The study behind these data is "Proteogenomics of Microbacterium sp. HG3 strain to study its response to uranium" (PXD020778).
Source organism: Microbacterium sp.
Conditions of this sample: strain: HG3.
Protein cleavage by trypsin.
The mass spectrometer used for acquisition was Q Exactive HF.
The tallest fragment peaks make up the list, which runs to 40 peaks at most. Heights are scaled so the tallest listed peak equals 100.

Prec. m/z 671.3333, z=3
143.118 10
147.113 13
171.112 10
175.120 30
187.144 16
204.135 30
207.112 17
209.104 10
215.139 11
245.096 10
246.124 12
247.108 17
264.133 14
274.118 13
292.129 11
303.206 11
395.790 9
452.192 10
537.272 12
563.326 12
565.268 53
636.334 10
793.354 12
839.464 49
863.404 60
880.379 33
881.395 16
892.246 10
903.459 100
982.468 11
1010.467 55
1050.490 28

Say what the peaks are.
147.11 is y1+; 204.14 is y2+; 303.21 is y3+; 903.46 is y8+; 209.10 is b2+; 452.19 is b4+; 565.27 is b5+; 863.40 is b9+; 1010.47 is b10+; 839.46 is y8-CH4SO+; 245.10 is internal PM(+15.99)

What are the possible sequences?
1. AHQDLPSGGFVPM(+15.99)ENIVGK 99%

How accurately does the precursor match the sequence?
With a calculated m/z of 671.3350, the error comes to -2.6 ppm.

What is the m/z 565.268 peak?
m/z: 565.268 | Ion: b5+ | Description: the first 5 residues (AHQDL), charge 1+